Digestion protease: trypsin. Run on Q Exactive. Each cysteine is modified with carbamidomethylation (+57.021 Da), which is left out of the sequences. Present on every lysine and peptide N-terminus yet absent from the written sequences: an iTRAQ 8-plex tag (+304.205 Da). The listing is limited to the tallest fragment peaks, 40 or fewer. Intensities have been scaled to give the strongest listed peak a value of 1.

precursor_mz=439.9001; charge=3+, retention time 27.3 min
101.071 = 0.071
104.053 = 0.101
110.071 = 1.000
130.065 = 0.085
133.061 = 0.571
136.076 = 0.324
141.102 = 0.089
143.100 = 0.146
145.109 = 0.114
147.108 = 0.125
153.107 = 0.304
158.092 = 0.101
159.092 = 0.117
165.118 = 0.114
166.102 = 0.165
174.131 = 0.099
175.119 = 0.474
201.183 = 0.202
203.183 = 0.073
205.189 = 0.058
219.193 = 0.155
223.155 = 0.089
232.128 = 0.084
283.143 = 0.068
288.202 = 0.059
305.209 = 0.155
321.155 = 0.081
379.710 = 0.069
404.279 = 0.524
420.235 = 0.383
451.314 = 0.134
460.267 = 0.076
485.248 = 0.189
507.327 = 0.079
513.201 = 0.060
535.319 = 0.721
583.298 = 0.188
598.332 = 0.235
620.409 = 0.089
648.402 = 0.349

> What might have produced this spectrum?
N[+0.9840]YHIFYR (prob. 99%)

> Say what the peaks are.
110.071 imm(H)
136.076 imm(Y)
158.092 y1-NH3
175.119 y1
305.209 intact tag
321.155 y2-NH3
420.235 b1
485.248 y3
583.298 b2
598.332 y4

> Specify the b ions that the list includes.
b1 and b2.

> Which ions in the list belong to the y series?
y1, y3 and y4.